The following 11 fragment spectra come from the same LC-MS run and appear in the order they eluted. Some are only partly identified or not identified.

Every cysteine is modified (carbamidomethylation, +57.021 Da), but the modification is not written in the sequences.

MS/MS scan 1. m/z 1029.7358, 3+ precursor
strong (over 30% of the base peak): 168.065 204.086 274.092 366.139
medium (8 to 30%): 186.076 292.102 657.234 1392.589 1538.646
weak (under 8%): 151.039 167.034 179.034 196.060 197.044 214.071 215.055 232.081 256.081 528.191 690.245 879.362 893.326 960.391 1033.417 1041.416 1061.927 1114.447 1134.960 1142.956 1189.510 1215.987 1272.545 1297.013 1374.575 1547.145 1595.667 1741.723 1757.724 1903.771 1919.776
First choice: none found

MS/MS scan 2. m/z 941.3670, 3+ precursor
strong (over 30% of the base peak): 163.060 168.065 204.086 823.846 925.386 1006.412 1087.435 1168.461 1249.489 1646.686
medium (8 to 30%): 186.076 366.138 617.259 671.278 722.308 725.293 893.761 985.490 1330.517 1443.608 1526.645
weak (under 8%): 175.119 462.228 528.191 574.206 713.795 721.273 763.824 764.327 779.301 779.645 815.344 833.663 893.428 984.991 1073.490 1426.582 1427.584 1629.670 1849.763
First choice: unassigned

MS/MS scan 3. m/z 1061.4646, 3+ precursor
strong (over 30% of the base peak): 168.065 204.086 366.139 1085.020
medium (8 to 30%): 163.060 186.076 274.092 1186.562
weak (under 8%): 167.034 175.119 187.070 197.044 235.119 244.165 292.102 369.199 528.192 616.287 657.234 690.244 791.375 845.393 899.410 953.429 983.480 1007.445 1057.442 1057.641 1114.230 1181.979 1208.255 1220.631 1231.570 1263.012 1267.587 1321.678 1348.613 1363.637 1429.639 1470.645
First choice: unidentified

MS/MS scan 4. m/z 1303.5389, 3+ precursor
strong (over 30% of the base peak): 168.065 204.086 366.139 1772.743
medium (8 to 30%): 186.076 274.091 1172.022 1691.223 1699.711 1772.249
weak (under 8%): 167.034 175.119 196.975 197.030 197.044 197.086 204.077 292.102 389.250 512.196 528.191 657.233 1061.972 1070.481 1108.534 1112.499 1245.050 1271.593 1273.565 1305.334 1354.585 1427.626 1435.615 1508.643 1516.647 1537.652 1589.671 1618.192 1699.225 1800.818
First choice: SDAVSHTGNYTCEVTELTR plus an N-glycan near 1769 Da; its composition is open [90%]
Annotated peaks: HexNAc-2H2O oxonium = 168.065 | y1 = 175.119 | HexNAc-H2O oxonium = 186.076 | HexNAc oxonium = 204.086 | HexHexNAc oxonium = 366.139 | y3 = 389.250 | HexHexNAcFuc oxonium = 512.196 | Hex2HexNAc oxonium = 528.191 | Y0^2 = 1070.481 | y9 = 1108.534 | Y1^2 = 1172.022 | Y1+Fuc^2 = 1245.050 | y10 = 1271.593 | Y2^2 = 1273.565 | Y3^2 = 1354.585 | Y4^2 = 1435.615 | Y5^2 = 1516.647

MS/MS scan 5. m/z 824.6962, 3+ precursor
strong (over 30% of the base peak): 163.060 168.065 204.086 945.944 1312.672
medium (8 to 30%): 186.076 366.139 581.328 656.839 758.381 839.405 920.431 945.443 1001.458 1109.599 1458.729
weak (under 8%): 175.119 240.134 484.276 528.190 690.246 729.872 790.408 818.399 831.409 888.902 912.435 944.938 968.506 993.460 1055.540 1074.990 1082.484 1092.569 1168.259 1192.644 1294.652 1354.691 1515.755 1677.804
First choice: no reliable match

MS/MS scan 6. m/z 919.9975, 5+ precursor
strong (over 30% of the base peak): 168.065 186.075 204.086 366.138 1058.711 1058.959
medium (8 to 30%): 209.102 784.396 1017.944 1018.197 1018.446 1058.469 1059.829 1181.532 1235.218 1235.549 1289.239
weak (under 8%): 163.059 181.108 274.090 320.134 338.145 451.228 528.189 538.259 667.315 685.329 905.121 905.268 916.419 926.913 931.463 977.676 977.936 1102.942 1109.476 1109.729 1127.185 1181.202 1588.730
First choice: HAELSFVFLTDGVTGNDSLHESAHSM(+15.99)R carrying about 1623 Da of N-glycan of unsettled composition [90%]
Annotated peaks: HexNAc-2H2O oxonium = 168.065 | a2 = 181.108 | HexNAc-H2O oxonium = 186.075 | HexNAc oxonium = 204.086 | b2 = 209.102 | b3-H2O = 320.134 | b3 = 338.145 | HexHexNAc oxonium = 366.138 | b4 = 451.228 | Hex2HexNAc oxonium = 528.189 | b5 = 538.259 | b6-H2O = 667.315 | b6 = 685.329 | b7 = 784.396 | b8 = 931.463 | Y2^3 = 1127.185 | Y3^3 = 1181.202 | Y3^3 13C = 1181.532 | Y4^3 = 1235.218 | Y4^3 13C = 1235.549 | Y5^3 = 1289.239 | Y1^2 = 1588.730

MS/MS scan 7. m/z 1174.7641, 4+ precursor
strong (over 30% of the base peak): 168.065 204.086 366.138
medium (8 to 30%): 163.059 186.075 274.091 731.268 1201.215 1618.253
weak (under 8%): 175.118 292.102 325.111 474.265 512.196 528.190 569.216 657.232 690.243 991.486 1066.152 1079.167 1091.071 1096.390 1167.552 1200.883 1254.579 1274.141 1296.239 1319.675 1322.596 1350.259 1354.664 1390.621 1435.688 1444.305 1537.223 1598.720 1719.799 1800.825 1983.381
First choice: no confident match

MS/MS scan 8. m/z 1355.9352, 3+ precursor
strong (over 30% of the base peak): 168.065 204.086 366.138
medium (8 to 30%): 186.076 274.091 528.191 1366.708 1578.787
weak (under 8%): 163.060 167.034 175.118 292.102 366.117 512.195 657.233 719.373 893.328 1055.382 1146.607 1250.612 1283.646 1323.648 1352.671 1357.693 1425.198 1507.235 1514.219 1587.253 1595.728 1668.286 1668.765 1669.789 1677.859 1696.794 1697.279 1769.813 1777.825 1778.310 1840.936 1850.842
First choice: NASLAYVPDPYTQAFLTQAAR carrying about 1769 Da of N-glycan of unsettled composition [90%]
Annotated peaks: HexNAc-2H2O oxonium = 168.065 | y1 = 175.118 | HexNAc-H2O oxonium = 186.076 | HexNAc oxonium = 204.086 | HexHexNAc oxonium = 366.138 | HexHexNAcFuc oxonium = 512.195 | Hex2HexNAc oxonium = 528.191 | b7 = 719.373 | Y1^2 = 1250.612 | Y1+Fuc^2 = 1323.648 | y12 = 1366.708 | Y2+Fuc^2 = 1425.198 | Y4^2 = 1514.219 | y14 = 1578.787 | y15 = 1677.859 | y16 = 1840.936

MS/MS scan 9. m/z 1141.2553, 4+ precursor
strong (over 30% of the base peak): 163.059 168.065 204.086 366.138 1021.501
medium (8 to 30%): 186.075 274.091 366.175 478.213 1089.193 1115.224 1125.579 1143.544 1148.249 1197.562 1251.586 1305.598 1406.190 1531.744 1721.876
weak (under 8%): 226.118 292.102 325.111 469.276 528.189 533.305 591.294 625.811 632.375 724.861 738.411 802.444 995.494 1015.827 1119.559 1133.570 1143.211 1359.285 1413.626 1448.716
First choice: not identified

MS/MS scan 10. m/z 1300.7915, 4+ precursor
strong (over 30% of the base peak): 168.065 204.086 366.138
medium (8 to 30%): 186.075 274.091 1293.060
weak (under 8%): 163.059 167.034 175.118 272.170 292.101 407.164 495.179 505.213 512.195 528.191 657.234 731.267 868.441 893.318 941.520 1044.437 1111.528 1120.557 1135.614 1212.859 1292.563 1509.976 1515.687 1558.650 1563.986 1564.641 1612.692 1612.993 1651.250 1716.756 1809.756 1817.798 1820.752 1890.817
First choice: no confident match

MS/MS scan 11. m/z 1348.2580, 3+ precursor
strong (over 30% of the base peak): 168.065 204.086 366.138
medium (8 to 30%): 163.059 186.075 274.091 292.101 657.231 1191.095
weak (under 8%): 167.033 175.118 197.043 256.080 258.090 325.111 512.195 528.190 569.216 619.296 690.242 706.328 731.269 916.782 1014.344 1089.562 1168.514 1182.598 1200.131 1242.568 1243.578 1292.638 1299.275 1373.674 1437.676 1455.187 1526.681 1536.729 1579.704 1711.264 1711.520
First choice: not identified

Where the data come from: The proteins were cleaved with trypsin. Ion dissociation was performed by HCD.